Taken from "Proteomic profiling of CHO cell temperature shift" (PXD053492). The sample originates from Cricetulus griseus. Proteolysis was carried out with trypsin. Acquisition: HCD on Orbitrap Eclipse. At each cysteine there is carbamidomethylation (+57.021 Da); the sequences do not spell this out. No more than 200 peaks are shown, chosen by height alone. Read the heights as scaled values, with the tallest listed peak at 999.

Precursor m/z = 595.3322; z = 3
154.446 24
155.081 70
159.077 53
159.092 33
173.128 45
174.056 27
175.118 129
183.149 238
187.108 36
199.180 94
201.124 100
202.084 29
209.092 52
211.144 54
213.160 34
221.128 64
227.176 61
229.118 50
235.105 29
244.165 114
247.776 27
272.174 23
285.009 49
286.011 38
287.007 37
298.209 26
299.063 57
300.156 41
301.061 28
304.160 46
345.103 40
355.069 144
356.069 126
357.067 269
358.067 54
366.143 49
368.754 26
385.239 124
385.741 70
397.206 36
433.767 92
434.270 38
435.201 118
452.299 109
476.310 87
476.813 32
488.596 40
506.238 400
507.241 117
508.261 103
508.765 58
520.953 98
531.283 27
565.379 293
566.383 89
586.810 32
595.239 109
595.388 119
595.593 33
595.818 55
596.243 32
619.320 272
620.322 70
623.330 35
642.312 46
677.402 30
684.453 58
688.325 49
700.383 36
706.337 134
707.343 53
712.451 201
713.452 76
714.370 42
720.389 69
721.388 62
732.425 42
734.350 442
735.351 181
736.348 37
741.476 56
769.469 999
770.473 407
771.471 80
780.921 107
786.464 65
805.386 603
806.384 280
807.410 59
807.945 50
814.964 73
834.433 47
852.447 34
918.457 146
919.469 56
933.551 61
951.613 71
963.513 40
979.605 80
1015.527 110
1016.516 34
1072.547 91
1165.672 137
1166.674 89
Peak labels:
* 155.081 = internal GP
* 175.118 = y1
* 183.149 = internal PI-CO
* 201.124 = internal DI-CO
* 211.144 = internal PI
* 213.160 = internal VL
* 229.118 = internal DI
* 300.156 = internal IAD
* 304.160 = y2
* 385.239 = b7²⁺
* 385.741 = b7²⁺ iso1
* 397.206 = internal PIAD
* 433.767 = b8²⁺
* 434.270 = b8²⁺ iso1
* 435.201 = y3
* 452.299 = b4
* 506.238 = y4
* 507.241 = y4 iso1
* 508.261 = y9²⁺
* 508.765 = y9²⁺ iso1
* 565.379 = b5
* 566.383 = b5 iso1
* 619.320 = y5
* 620.322 = y5 iso1
* 684.453 = a6
* 712.451 = b6
* 713.452 = b6 iso1
* 734.350 = y6
* 735.351 = y6 iso1
* 736.348 = y6 iso2
* 741.476 = a7
* 769.469 = b7
* 770.473 = b7 iso1
* 771.471 = b7 iso2
* 805.386 = y7
* 806.384 = y7 iso1
* 918.457 = y8
* 951.613 = a9
* 979.605 = b9
* 1015.527 = y9
* 1072.547 = y10
* 1165.672 = b11
* 1166.674 = b11 iso1
Assignment: RPVVLFGPIADIAMER
Chance of being right: 0.99
Modified residues: none
Precursor error: -3.7 ppm
Backbone bonds with an ion: 12 of 15